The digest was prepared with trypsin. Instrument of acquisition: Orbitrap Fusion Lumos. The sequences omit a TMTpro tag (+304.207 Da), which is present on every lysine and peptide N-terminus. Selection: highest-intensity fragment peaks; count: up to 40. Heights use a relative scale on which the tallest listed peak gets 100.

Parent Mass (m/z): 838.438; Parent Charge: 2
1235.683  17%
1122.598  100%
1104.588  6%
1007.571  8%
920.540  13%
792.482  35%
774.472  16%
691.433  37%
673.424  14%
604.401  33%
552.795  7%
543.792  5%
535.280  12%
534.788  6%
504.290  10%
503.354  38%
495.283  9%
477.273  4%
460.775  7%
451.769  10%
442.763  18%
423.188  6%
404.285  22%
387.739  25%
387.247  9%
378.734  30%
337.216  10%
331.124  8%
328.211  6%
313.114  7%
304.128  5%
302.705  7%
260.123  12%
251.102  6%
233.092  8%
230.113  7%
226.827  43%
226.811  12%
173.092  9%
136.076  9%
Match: VVTSTQSDIYSAT
Est. probability: 0.75
Runners-up: VVTSTQSDLYSAT [0.25]
The sequence fits with Ile and with Leu.
Neutral mass: 1674.861 Da
Marked peaks, taking the likeliest candidate: 1122.598: b8, 503.354: b2, 691.433: b4, 792.482: b5, 604.401: b3, 404.285: b1, 1235.683: b9, 774.472: b5-H2O, 673.424: b4-H2O, 920.540: b6, 260.123: y3-H2O, 136.076: immonium Y, 173.092: y2-H2O, 1007.571: b7, 331.124: internal QSD, 233.092: internal YS-H2O, 230.113: internal TQ, 313.114: internal QSD-H2O, 423.188: y4-H2O, 1104.588: b8-H2O, 251.102: internal YS